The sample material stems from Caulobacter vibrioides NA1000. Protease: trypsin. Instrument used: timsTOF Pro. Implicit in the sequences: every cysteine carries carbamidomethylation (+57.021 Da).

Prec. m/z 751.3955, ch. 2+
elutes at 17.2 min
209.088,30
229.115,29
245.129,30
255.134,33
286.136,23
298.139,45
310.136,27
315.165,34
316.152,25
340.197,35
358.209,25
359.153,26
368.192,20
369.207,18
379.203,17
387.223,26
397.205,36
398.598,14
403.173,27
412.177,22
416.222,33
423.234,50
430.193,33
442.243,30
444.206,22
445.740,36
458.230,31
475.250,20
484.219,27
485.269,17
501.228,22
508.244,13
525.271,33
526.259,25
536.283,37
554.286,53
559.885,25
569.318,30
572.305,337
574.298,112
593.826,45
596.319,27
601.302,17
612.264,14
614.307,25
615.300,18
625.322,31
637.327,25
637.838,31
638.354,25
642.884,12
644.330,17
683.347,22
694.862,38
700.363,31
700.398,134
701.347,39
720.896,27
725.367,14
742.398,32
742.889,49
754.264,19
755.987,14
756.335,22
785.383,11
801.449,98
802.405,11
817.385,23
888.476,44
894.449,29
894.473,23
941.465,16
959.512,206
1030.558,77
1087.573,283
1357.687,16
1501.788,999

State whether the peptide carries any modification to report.
Nope.

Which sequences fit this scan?
#1 IDSVGAASTKPPSGSK: 99%

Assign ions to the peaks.
* 229.115 = b2
* 298.139 = b3-H2O
* 315.165 = internal SVGA
* 316.152 = b3
* 359.153 = internal DSVG
* 397.205 = b4-H2O
* 458.230 = y5-NH3
* 475.250 = y5
* 525.271 = b6-H2O
* 554.286 = y6-H2O
* 572.305 = y6
* 593.826 = y13(2+)
* 614.307 = b7
* 683.347 = b8-H2O
* 694.862 = y15(2+)
* 700.398 = y7
* 701.347 = b8
* 742.398 = precursor-H2O(2+)
* 742.889 = precursor-NH3(2+)
* 801.449 = y8
* 802.405 = b9
* 888.476 = y9
* 959.512 = y10
* 1030.558 = y11
* 1087.573 = y12
* 1501.788 = precursor